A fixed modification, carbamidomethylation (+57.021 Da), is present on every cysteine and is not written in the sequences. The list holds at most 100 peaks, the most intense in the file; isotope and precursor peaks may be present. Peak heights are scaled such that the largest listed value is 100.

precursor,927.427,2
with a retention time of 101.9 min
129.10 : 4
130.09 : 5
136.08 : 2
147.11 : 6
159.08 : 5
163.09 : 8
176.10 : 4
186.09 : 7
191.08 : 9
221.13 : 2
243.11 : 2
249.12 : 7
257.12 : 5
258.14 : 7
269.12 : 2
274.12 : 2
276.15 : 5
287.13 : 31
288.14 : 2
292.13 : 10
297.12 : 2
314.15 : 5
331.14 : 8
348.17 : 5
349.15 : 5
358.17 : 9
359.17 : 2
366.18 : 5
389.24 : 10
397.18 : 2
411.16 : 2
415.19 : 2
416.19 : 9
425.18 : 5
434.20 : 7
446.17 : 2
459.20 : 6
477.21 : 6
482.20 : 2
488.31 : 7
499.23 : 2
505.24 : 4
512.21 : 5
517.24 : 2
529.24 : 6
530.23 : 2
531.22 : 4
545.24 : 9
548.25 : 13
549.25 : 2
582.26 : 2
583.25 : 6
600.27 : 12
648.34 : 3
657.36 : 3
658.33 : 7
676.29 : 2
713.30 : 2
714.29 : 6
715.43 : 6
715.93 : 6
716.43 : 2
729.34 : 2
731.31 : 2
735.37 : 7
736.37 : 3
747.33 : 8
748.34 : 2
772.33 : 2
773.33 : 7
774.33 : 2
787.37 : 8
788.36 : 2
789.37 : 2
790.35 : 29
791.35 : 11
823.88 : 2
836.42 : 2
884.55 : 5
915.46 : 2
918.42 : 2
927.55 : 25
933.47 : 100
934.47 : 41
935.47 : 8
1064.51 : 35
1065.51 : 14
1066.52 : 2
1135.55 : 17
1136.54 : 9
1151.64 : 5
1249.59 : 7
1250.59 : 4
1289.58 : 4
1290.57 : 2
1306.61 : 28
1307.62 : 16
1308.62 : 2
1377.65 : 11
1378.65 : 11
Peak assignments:
* 129.10 = y1-18
* 130.09 = y1-17
* 147.11 = y1
* 159.08 = int(TG)
* 163.09 = a1
* 186.09 = int(GQ)
* 191.08 = b1
* 243.11 = int(AGN)
* 257.12 = int(GQA)
* 258.14 = y2-18
* 269.12 = int(TGQ-18)
* 274.12 = b2-18
* 276.15 = y2
* 287.13 = int(TGQ)
* 288.14 = int(TGQ) iso1
* 292.13 = b2
* 314.15 = int(GQAG)
* 331.14 = b3-18
* 349.15 = b3
* 358.17 = int(TGQA)
* 359.17 = int(TGQA) iso1
* 389.24 = y3
* 446.17 = int(PTSC)
* 459.20 = b4-18
* 477.21 = b4
* 488.31 = y4
* 530.23 = b5-18
* 531.22 = b5-17
* 545.24 = int(PTSCV)
* 548.25 = b5
* 549.25 = b5 iso1
* 648.34 = y5
* 658.33 = int(PTSCVL)
* 735.37 = y6
* 736.37 = y6 iso1
* 772.33 = b8-18
* 773.33 = b8-17
* 774.33 = b8-17 iso1
* 790.35 = b8
* 791.35 = b8 iso1
* 823.88 = y16-17(2+)
* 836.42 = y7
* 915.46 = y8-18
* 918.42 = p-18(2+)
* 933.47 = y8
* 934.47 = y8 iso1
* 935.47 = y8 iso2
* 1064.51 = y9
* 1065.51 = y9 iso1
* 1066.52 = y9 iso2
* 1135.55 = y10
* 1136.54 = y10 iso1
* 1249.59 = y11
* 1250.59 = y11 iso1
* 1289.58 = y12-17
* 1306.61 = y12
* 1307.62 = y12 iso1
* 1308.62 = y12 iso2
* 1377.65 = y13
* 1378.65 = y13 iso1
Putative peptide: (carb)-FTGQAGNAMPTSCVLEK
How sure: medium, 65%

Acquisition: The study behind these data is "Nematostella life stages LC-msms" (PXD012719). Sample origin: Nematostella vectensis. Protein cleavage by trypsin. These are HCD spectra acquired on Q Exactive.